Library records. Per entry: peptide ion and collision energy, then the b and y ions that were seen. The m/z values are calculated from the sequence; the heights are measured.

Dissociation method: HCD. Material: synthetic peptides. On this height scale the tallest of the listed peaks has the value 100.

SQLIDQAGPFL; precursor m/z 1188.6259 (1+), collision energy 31
<peaks>
216.098: 72 b(2)+
279.170: 12 y(2)+
329.182: 100 b(3)+
376.223: 55 y(3)+
433.245: 24 y(4)+
442.266: 32 b(4)+
504.282: 20 y(5)+
557.293: 17 b(5)+
685.352: 9 b(6)+
747.367: 11 y(7)+
756.389: 25 b(7)+
1057.531: 15 b(10)+
</peaks>

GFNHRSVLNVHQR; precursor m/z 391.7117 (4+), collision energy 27
<peaks>
175.119: 16 y(1)+
205.097: 13 b(2)+
220.622: 35 y(3)++
270.156: 10 y(4)++
303.178: 46 y(2)+
306.654: 7 b(5)++
327.178: 4 y(5)++
350.170: 2 b(6)++
370.216: 17 y(9)+++
383.720: 11 y(6)++
399.704: 12 b(7)++
415.902: 43 y(10)+++
440.236: 68 y(3)+
453.917: 100 y(11)+++
456.246: 16 b(8)++
476.770: 4 y(8)++
513.267: 48 b(9)++
539.305: 18 y(4)+
554.820: 3 y(9)++
562.802: 9 b(10)++
623.350: 2 y(10)++
653.348: 22 y(5)+
766.432: 4 y(6)+
798.401: 3 b(7)+
911.485: 3 b(8)+
</peaks>

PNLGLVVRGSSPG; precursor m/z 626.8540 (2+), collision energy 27
<peaks>
173.092: 72 y(2)+
212.103: 100 b(2)+
260.124: 14 y(3)+
325.187: 46 b(3)+
382.208: 16 b(4)+
404.178: 3 y(5)+
425.269: 2 b(8)++
495.293: 19 b(5)+
497.296: 3 b(10)++
521.306: 1 y(11)++
540.812: 13 b(11)++
560.279: 18 y(6)+
589.338: 3 b(12)++
594.361: 11 b(6)+
659.347: 44 y(7)+
693.429: 4 b(7)+
758.416: 64 y(8)+
849.531: 6 b(8)+
871.500: 26 y(9)+
906.552: 2 b(9)+
928.521: 94 y(10)+
993.584: 10 b(10)+
1041.605: 65 y(11)+
1080.616: 42 b(11)+
1155.648: 25 y(12)+
</peaks>

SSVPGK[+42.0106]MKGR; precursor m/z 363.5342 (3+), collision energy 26
<peaks>
175.071: 5 b(2)+
175.119: 1 y(1)+
232.140: 2 y(2)+
331.194: 3 y(5)++
359.705: 9 y(6)++
360.235: 2 y(3)+
408.231: 100 y(7)++
457.766: 7 y(8)++
491.276: 6 y(4)+
661.381: 3 y(5)+
718.403: 14 y(6)+
815.456: 4 y(7)+
</peaks>

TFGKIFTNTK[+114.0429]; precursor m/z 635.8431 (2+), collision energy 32
<peaks>
249.123: 38 b(2)+
261.156: 100 y(1)+
306.145: 9 b(3)+
362.203: 76 y(2)+
419.227: 3 y(6)++
434.240: 21 b(4)+
476.246: 18 y(3)+
483.274: 8 y(7)++
511.785: 3 y(8)++
547.324: 54 b(5)+
577.294: 25 y(4)+
585.319: 5 y(9)++
694.392: 25 b(6)+
724.362: 22 y(5)+
795.440: 12 b(7)+
837.446: 11 y(6)+
909.483: 16 b(8)+
965.541: 18 y(7)+
1010.531: 14 b(9)+
1022.563: 54 y(8)+
</peaks>

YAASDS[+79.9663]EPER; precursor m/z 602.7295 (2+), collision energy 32
<peaks>
175.119: 24 y(1)+
235.108: 100 b(2)+
306.145: 14 b(3)+
401.214: 44 y(3)+
450.161: 8 y(7)++
485.679: 9 y(8)++
530.257: 9 y(4)+
697.255: 9 y(5)+
899.314: 24 y(7)+
970.351: 49 y(8)+
1041.388: 11 y(9)+
</peaks>

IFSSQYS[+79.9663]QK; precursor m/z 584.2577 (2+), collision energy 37
<peaks>
147.113: 100 y(1)+
261.160: 96 b(2)+
275.171: 21 y(2)+
348.192: 13 b(3)+
442.170: 12 y(3)+
820.324: 20 y(6)+
907.356: 48 y(7)+
</peaks>

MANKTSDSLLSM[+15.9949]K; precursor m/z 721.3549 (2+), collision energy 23
<peaks>
147.113: 6 y(1)+
203.085: 5 b(2)+
294.148: 7 y(2)+
381.180: 29 y(3)+
445.223: 73 b(4)+
494.264: 13 y(4)+
546.270: 21 b(5)+
607.348: 5 y(5)+
620.316: 91 y(11)++
655.835: 33 y(12)++
694.380: 14 y(6)+
748.329: 11 b(7)+
809.407: 12 y(7)+
896.439: 42 y(8)+
948.445: 8 b(9)+
997.487: 100 y(9)+
1061.530: 22 b(10)+
1148.562: 7 b(11)+
1239.625: 5 y(11)+
</peaks>

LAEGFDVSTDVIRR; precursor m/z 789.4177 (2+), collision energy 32
<peaks>
175.119: 37 y(1)+
185.128: 21 b(2)+
314.171: 7 b(3)+
331.220: 1 y(2)+
371.193: 5 b(4)+
423.743: 6 y(7)++
444.304: 2 y(3)+
473.277: 100 y(8)++
530.791: 7 y(9)++
543.373: 45 y(4)+
604.325: 5 y(10)++
632.836: 70 y(11)++
658.399: 2 y(5)+
697.357: 24 y(12)++
732.356: 7 b(7)+
732.876: 21 y(13)++
759.447: 6 y(6)+
846.479: 11 y(7)+
945.548: 17 y(8)+
1035.463: 11 b(10)+
1060.575: 6 y(9)+
1247.615: 13 b(12)+
1264.664: 3 y(11)+
1403.717: 11 b(13)+
</peaks>

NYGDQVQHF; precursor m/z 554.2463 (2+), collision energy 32
<peaks>
166.086: 2 y(1)+
278.114: 23 b(2)+
303.145: 73 y(2)+
335.135: 4 b(3)+
431.204: 20 y(3)+
450.162: 3 b(4)+
497.225: 6 y(8)++
530.272: 17 y(4)+
658.331: 12 y(5)+
773.358: 16 y(6)+
830.379: 100 y(7)+
993.442: 5 y(8)+
</peaks>

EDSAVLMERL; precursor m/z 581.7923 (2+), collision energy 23
<peaks>
132.102: 2 y(1)+
245.077: 9 b(2)+
288.203: 5 y(2)+
332.109: 6 b(3)+
380.723: 2 y(6)++
403.146: 11 b(4)+
417.246: 15 y(3)+
502.214: 13 b(5)+
516.245: 4 b(9)++
548.286: 51 y(4)+
615.298: 5 b(6)+
661.370: 100 y(5)+
746.339: 2 b(7)+
760.439: 35 y(6)+
831.476: 9 y(7)+
918.508: 16 y(8)+
1033.535: 2 y(9)+
</peaks>

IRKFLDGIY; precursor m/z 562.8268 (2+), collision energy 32
<peaks>
182.081: 60 y(1)+
270.192: 6 b(2)+
295.165: 26 y(2)+
329.724: 3 b(5)++
387.237: 12 b(6)++
398.287: 6 b(3)+
415.748: 22 b(7)++
472.290: 32 b(8)++
545.356: 9 b(4)+
658.440: 30 b(5)+
773.467: 54 b(6)+
830.488: 100 b(7)+
943.572: 37 b(8)+
</peaks>

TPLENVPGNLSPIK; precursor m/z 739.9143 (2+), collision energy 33
<peaks>
147.113: 7 y(1)+
199.108: 14 b(2)+
260.197: 2 y(2)+
312.192: 15 b(3)+
357.250: 27 y(3)+
413.245: 5 y(8)++
441.234: 15 b(4)+
444.282: 14 y(4)+
555.277: 15 b(5)+
557.366: 3 y(5)+
654.346: 17 b(6)+
671.409: 2 y(6)+
689.390: 8 y(13)++
728.430: 4 y(7)+
825.483: 100 y(8)+
922.463: 2 b(9)+
924.551: 11 y(9)+
1038.594: 17 y(10)+
1122.579: 2 b(11)+
1167.637: 15 y(11)+
1280.721: 8 y(12)+
</peaks>